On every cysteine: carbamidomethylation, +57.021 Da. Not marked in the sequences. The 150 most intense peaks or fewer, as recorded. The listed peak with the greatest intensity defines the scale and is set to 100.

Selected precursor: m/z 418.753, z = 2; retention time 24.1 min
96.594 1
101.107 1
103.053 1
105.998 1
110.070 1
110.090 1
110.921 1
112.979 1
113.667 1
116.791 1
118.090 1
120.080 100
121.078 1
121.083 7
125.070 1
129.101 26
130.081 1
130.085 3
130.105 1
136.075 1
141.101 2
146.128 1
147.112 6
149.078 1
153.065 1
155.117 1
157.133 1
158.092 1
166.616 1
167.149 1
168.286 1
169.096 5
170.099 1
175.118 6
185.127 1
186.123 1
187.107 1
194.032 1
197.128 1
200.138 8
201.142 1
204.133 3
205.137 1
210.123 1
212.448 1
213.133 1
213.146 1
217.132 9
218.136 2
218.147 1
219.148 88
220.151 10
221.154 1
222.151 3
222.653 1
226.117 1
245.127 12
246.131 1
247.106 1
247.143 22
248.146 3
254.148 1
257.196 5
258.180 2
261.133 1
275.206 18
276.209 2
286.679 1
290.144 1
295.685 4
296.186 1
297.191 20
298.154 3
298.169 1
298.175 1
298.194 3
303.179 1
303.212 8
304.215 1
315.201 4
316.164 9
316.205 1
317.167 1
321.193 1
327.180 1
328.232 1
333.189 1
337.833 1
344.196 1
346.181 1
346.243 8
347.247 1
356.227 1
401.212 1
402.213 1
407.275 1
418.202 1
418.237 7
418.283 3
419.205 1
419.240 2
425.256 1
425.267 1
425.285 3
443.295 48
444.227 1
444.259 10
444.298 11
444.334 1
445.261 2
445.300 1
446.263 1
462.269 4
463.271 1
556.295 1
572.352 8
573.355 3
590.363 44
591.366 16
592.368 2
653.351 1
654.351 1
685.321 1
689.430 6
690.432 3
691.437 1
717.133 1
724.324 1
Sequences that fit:
1) FVFPAKK (prob. 0.99)
Mods: none
Molecular formula: C43H65N9O8
Intensity explained: 86%
Backbone bonds with an ion: 6 of 6
Measured neutral mass: 835.491 Da
Residues the ladder does not order: none
Peak labels: 147.112 y1; 275.206 y2; 346.243 y3; 443.295 y4; 222.151 y4^2; 590.363 y5; 295.685 y5^2; 689.430 y6; 247.143 b2; 129.101 y1-H2O; 130.085 y1-NH3; 257.196 y2-H2O; 258.180 y2-NH3; 328.232 y3-H2O; 425.285 y4-H2O; 219.148 a2; 141.101 internal-PA-CO; 169.096 internal-PA; 200.138 internal-AK; 217.132 internal-FP-CO; 245.127 internal-FP; 297.191 internal-PAK; 316.164 internal-FPA; 344.196 internal-VFP; 444.259 internal-FPAK; 101.107 K immonium; 120.080 F immonium; 121.083 F immonium+i; 130.105 y1-H2O+i; 170.099 internal-PA+i; 201.142 internal-AK+i; 218.136 internal-FP-CO+i; 220.151 a2+i; 221.154 a2+2i; 222.653 y4^2+i; 246.131 internal-FP+i; 248.146 b2+i; 276.209 y2+i; 296.186 y5^2+i; 317.167 internal-FPA+i; 347.247 y3+i; 444.298 y4+i; 445.261 internal-FPAK+i; 445.300 y4+2i; 446.263 internal-FPAK+2i; 591.366 y5+i; 592.368 y5+2i; 690.432 y6+i; 691.437 y6+2i

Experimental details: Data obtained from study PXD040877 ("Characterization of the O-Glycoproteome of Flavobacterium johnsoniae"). Species: Flavobacterium johnsoniae UW101. Proteins were digested with trypsin. MS/MS acquired on Orbitrap Fusion Lumos.